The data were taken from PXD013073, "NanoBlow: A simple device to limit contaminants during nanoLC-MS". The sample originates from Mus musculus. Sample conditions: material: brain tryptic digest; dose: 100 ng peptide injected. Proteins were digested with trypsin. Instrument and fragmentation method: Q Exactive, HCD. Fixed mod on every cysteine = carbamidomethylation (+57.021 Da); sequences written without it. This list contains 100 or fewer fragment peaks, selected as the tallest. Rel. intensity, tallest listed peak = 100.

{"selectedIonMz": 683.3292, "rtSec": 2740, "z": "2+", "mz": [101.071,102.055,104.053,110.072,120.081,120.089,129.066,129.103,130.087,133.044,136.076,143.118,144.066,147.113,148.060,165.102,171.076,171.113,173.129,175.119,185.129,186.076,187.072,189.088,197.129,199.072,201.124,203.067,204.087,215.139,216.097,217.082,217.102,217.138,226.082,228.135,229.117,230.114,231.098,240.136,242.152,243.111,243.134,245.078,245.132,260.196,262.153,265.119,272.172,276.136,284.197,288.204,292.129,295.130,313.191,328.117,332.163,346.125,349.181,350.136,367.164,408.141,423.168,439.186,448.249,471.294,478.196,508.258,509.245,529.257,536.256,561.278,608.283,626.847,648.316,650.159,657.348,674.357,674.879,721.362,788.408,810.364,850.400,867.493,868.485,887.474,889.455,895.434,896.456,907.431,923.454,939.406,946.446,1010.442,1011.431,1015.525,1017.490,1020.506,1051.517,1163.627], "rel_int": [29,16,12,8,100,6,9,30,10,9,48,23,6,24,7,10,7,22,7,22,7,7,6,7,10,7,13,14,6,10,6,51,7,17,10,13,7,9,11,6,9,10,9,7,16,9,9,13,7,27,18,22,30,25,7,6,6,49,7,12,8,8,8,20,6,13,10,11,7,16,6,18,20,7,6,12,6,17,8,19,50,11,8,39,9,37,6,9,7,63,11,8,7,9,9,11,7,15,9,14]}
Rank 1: TDEIGEICVSSR (confidence 99%)
Mods: only the fixed ones
Molecular formula: C54H92N16O23S
Calculated monoisotopic mass: 1364.6242 Da
Error: +14.4 ppm
Intensity explained: 21%
Protein's organism: Mus musculus
Measured neutral mass: 1364.644 Da
Annotation:
y8 907.431
b2 217.082
b3 346.125
y1 175.119
y5 608.283
y6 721.362
E immonium 102.055
y9 1020.506
C(cam) immonium 133.044
y2 262.153
y7 850.400
y3 349.181
b2-H2O 199.072
a2 189.088
y4 448.249
b3-H2O 328.117